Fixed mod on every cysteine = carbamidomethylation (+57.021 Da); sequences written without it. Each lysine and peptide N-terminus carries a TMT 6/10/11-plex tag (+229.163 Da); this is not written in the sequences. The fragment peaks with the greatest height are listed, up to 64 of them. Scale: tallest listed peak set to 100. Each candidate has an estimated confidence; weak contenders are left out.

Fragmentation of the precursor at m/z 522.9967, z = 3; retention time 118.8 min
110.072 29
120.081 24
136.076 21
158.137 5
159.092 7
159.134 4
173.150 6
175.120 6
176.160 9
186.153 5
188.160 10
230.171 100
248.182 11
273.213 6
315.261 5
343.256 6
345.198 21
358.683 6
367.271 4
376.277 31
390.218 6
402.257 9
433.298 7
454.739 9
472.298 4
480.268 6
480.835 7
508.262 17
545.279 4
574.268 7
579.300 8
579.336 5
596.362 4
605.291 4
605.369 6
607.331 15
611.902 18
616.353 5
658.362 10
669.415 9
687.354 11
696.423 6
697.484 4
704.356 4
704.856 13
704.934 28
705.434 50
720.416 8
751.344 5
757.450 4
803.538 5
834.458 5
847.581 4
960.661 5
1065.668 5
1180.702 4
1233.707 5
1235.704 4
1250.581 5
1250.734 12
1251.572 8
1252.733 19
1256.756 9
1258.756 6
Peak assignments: 376.277 y1 +K, 367.271 y2^2+ +K, 847.581 y3 +N, 960.661 y4 +L, 480.835 y4^2+, 611.902 y6^2+ +YV, 345.198 b1 +D, 508.262 b2 +Y, 607.331 b3 +V, 720.416 b4 +L, 834.458 b5 +N, 596.362 b6^2+ +K, 480.268 a2, 579.336 a3, 136.076 Imm-Y, 230.171 tag ion
Sequence: DYVLNKK
Confidence: 99%
Formula: C64[13C]12H126N13[15N]3O18
Precursor error: -4.3 ppm
Backbone bonds with an ion: 6 of 6
Protein match: Fructose-bisphosphate aldolase (FBA1, P14540)
Residues: 302-308
Protein's organism: Saccharomyces cerevisiae
Stretches of unproven order: none

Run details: Sampled organism(s): Saccharomyces cerevisiae. Nuclei isolated with a kit, bead-beaten in urea buffer, reduced, alkylated, methanol/chloroform precipitated, trypsin digested, C18 desalted, TMT labelled and pooled; nano C18 LC, 2 h gradient, Q Exactive HF-X, HCD MS2. The sample: strain: BY4743 (diploid); material: isolated nuclei. Proteins were cut into peptides with trypsin.